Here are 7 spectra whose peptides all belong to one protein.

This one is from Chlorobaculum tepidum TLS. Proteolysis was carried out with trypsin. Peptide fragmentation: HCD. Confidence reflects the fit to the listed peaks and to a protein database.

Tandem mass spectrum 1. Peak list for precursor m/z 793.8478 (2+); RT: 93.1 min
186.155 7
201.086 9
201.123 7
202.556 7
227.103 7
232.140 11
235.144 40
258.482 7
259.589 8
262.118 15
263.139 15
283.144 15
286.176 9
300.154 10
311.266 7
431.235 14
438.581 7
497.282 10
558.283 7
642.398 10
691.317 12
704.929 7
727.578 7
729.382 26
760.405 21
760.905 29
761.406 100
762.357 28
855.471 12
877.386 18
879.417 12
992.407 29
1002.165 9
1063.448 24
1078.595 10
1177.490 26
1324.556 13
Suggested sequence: VYFNADDAMEANAR - confident, 99%
Labelled peaks: 235.144 = a2, 263.139 = b2, 431.235 = y4, 691.317 = y6, 762.357 = y7, 877.386 = y8, 992.407 = y9, 1063.448 = y10, 1177.490 = y11, 1324.556 = y12

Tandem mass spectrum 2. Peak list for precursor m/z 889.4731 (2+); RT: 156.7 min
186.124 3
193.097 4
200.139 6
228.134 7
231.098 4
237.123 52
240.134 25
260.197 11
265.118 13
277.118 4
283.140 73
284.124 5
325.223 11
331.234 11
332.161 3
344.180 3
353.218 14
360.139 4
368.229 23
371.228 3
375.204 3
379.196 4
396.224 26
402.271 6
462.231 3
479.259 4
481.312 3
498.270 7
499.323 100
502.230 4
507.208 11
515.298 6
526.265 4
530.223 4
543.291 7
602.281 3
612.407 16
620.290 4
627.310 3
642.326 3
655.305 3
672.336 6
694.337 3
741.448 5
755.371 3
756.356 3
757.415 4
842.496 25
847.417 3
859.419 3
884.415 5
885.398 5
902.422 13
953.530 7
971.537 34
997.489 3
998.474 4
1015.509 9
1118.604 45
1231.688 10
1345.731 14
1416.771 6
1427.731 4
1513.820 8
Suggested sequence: TYPANLFETEIPAALK - confident, 99%
Labelled peaks: 200.139 = int(NL-CO), 228.134 = int(NL), 231.098 = int(ET), 237.123 = a2, 240.134 = int(PAA), 260.197 = y2, 265.118 = b2, 277.118 = int(FE), 283.140 = int(PAN), 331.234 = y3, 332.161 = int(YPA), 344.180 = int(TEI), 353.218 = int(IPAA), 360.139 = int(ETE), 375.204 = int(NLF), 396.224 = int(PANL), 402.271 = y4, 499.323 = y5, 507.208 = int(FETE), 530.223 = b5-NH3, 543.291 = int(PANLF), 612.407 = y6, 642.326 = b6-H2O, 672.336 = int(PANLFE), 741.448 = y7, 757.415 = y14++, 842.496 = y8, 953.530 = y9-H2O, 971.537 = y9, 1118.604 = y10, 1231.688 = y11, 1345.731 = y12, 1416.771 = y13, 1513.820 = y14

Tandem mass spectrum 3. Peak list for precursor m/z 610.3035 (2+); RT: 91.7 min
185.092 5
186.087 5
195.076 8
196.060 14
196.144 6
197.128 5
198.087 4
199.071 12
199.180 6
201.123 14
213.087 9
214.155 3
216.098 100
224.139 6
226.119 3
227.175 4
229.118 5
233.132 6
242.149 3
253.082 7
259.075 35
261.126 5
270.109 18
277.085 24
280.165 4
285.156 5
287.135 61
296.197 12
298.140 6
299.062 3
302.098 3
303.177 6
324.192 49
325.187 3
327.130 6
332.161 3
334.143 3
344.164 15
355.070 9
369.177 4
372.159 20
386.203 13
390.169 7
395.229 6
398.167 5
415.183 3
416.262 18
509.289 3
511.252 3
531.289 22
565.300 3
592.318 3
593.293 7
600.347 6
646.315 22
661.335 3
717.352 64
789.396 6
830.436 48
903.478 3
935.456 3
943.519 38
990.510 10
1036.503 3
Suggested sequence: EM(ox)ILADDIAGR - confident, 99%
Labelled peaks: 213.087 = b2-CH4SO, 242.149 = int(IAG), 259.075 = b2-H2O, 277.085 = b2, 302.098 = int(ADD), 303.177 = y3, 372.159 = b3-H2O, 390.169 = b3, 415.183 = int(LADD), 416.262 = y4, 531.289 = y5, 646.315 = y6, 717.352 = y7, 830.436 = y8, 943.519 = y9

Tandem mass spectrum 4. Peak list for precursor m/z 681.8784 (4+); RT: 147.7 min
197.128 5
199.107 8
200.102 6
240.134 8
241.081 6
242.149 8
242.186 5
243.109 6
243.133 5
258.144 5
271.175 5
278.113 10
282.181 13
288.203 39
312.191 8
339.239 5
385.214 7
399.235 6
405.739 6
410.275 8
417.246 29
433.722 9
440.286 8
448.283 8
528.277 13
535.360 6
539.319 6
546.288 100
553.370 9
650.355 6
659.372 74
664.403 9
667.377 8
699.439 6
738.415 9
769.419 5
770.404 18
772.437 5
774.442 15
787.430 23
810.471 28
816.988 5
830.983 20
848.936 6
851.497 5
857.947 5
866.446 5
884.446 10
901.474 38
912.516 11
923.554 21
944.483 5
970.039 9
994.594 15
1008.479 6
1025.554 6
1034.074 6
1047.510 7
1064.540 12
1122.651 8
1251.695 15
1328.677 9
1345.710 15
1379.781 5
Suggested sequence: TPLKIEQLAQEKPAIYNQLEEIR - confident, 99%
Labelled peaks: 199.107 = b2, 200.102 = int(AQ), 240.134 = int(EK-H2O), 242.149 = int(QL), 242.186 = int(LK), 243.109 = int(NQ), 243.133 = int(IE), 258.144 = int(EK), 271.175 = y2-NH3, 278.113 = int(YN), 282.181 = int(PAI), 288.203 = y2, 312.191 = b3, 339.239 = int(PLK), 385.214 = y6-H2O++, 399.235 = y3-H2O, 405.739 = b7++, 410.275 = int(KPAI), 417.246 = y3, 440.286 = b4, 528.277 = y4-H2O, 535.360 = b5-H2O, 546.288 = y4, 553.370 = b5, 659.372 = y5, 664.403 = b6-H2O, 769.419 = y6-H2O, 770.404 = y6-NH3, 774.442 = b14++, 787.430 = y6, 810.471 = b7, 830.983 = b15++, 884.446 = y7-NH3, 901.474 = y7, 912.516 = b16++, 923.554 = b8, 994.594 = b9, 1047.510 = y8-NH3, 1064.540 = y8, 1122.651 = b10, 1251.695 = b11, 1328.677 = y11-NH3, 1345.710 = y11, 1379.781 = b12

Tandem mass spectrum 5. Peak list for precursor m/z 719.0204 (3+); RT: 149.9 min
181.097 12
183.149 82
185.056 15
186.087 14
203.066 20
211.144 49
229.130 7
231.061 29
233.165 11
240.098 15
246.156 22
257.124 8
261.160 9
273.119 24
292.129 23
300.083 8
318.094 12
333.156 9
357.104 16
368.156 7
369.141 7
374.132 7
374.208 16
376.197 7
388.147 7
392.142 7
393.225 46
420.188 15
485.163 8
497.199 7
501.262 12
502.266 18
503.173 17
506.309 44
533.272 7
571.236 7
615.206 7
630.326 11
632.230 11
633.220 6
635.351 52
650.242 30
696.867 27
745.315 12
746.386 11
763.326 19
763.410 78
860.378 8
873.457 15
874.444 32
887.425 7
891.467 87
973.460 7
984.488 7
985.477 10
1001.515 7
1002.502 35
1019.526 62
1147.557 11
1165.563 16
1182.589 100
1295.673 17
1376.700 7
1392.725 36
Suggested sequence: DDSGQFLPIYQQQEIFAR - confident, 99%
Labelled peaks: 183.149 = int(LP-CO), 186.087 = int(GQ), 203.066 = a2, 211.144 = int(LP), 229.130 = y2-NH3, 231.061 = b2, 233.165 = int(FL-CO), 246.156 = y2, 257.124 = int(QQ), 261.160 = int(FL), 273.119 = int(SGQ), 292.129 = int(YQ), 300.083 = b3-H2O, 318.094 = b3, 333.156 = int(GQF), 357.104 = b4-H2O, 374.208 = int(PIY), 376.197 = y3-NH3, 388.147 = int(DSGQ), 393.225 = y3, 420.188 = int(YQQ), 485.163 = b5-H2O, 501.262 = y8-H2O++, 502.266 = int(PIYQ), 503.173 = b5, 506.309 = y4, 533.272 = int(IYQQ), 630.326 = int(PIYQQ), 632.230 = b6-H2O, 633.220 = b6-NH3, 635.351 = y5, 650.242 = b6, 696.867 = y11++, 745.315 = b7-H2O, 746.386 = y6-NH3, 763.326 = b7, 763.410 = y6, 860.378 = b8, 873.457 = y7-H2O, 874.444 = y7-NH3, 891.467 = y7, 973.460 = b9, 1001.515 = y8-H2O, 1002.502 = y8-NH3, 1019.526 = y8, 1165.563 = y9-NH3, 1182.589 = y9, 1295.673 = y10, 1392.725 = y11

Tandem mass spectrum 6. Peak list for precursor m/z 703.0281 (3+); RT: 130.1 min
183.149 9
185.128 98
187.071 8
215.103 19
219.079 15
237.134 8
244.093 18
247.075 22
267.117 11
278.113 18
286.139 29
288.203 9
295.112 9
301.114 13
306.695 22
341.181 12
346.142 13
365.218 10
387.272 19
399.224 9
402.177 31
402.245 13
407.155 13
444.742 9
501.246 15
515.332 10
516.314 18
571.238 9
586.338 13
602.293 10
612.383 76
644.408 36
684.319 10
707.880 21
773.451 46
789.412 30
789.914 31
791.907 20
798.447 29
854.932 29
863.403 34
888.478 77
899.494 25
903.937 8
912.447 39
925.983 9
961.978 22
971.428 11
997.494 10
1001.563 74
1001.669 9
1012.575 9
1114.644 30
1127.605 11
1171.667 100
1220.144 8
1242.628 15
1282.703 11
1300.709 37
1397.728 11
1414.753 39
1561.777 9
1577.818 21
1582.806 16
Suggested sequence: IAVDMYNEGLIDEKEVLR - confident, 99%
Labelled peaks: 185.128 = b2, 187.071 = int(EG), 215.103 = int(VD), 219.079 = int(DM-CO), 244.093 = int(NE), 247.075 = int(DM), 267.117 = int(MY-CO), 278.113 = int(YN), 286.139 = int(AVD), 288.203 = y2, 295.112 = int(MY), 301.114 = int(NEG), 346.142 = int(VDM), 387.272 = y3, 399.224 = b4, 407.155 = int(YNE), 444.742 = y7++, 516.314 = y4, 586.338 = y10++, 644.408 = y5, 707.880 = y12++, 773.451 = y6, 789.412 = y13++, 789.914 = y13++ M+1, 854.932 = y14++, 888.478 = y7, 903.937 = y15-NH3++, 912.447 = y15++, 961.978 = y16++, 997.494 = y17++, 1001.563 = y8, 1114.644 = y9, 1171.667 = y10, 1282.703 = y11-H2O, 1300.709 = y11, 1397.728 = y12-NH3, 1414.753 = y12, 1577.818 = y13

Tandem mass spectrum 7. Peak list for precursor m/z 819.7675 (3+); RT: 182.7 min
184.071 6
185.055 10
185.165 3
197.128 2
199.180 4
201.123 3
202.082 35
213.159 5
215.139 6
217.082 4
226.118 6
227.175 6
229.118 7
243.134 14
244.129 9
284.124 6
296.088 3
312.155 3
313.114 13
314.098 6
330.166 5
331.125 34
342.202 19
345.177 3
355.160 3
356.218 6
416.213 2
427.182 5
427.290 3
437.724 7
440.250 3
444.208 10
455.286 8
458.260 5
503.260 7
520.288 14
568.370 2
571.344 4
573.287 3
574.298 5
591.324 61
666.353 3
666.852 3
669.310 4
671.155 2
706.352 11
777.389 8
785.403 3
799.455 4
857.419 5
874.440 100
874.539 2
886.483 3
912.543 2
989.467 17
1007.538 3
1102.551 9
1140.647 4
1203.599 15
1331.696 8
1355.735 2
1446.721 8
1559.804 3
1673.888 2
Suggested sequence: NSEILEVLIDKTLDPADAPTFR - confident, 99%
Labelled peaks: 184.071 = b2-H2O, 185.055 = b2-NH3, 185.165 = int(VL-CO), 197.128 = int(TL-H2O), 199.180 = int(IL-CO), 201.123 = int(EV-CO), 202.082 = b2, 213.159 = int(VL), 215.139 = int(TL), 217.082 = int(SE), 227.175 = int(IL), 229.118 = int(EV), 243.134 = int(EI), 244.129 = int(DK), 284.124 = int(DPA), 312.155 = int(SEI-H2O), 313.114 = b3-H2O, 314.098 = b3-NH3, 330.166 = int(SEI), 331.125 = b3, 342.202 = int(LEV), 345.177 = int(DKT), 355.160 = int(PADA), 356.218 = int(EIL), 416.213 = a4, 427.182 = b4-NH3, 437.724 = y8++, 444.208 = b4, 455.286 = int(ILEV), 458.260 = int(IDKT), 503.260 = y4-NH3, 520.288 = y4, 574.298 = y5-NH3, 591.324 = y5, 666.353 = y12++, 666.852 = y12++ M+1, 669.310 = b6-NH3, 706.352 = y6, 777.389 = y7, 785.403 = b7, 857.419 = y8-NH3, 874.440 = y8, 886.483 = y16++, 989.467 = y9, 1007.538 = y18++, 1102.551 = y10, 1203.599 = y11, 1331.696 = y12, 1355.735 = b12, 1446.721 = y13, 1559.804 = y14

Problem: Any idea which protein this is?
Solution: Pyruvate, phosphate dikinase (ppd, Q8KBV0).

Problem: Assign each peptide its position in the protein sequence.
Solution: TYPANLFETEIPAALK (72-87), TPLKIEQLAQEKPAIYNQLEEIR (309-331), IAVDMYNEGLIDEKEVLR (371-388), VYFNADDAMEANAR (433-446), NSEILEVLIDKTLDPADAPTFR (542-563), EMILADDIAGR (621-631), DDSGQFLPIYQQQEIFAR (823-840).

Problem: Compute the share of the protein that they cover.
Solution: That is 122 of 915 residues, so 13%.